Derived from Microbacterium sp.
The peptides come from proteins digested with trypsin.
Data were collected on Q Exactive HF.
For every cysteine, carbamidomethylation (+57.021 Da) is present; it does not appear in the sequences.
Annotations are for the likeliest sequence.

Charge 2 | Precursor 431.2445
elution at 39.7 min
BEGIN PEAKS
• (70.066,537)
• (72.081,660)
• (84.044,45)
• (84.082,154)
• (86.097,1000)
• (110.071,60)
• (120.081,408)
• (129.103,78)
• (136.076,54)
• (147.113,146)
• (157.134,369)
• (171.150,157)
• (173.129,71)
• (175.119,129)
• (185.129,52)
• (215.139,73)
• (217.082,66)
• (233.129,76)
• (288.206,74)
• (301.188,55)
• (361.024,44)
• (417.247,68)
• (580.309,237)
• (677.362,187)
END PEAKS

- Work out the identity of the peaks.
  70.066 [imm. P]; 84.044 [imm. E-H2O]; 86.097 [imm. L/I]; 136.076 [imm. Y]; 157.134 [a_2]; 175.119 [y_1]; 185.129 [b_2]; 288.206 [y_2]; 417.247 [y_3]; 580.309 [y_4]; 677.362 [y_5]

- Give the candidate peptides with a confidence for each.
  AIPYELR [secure]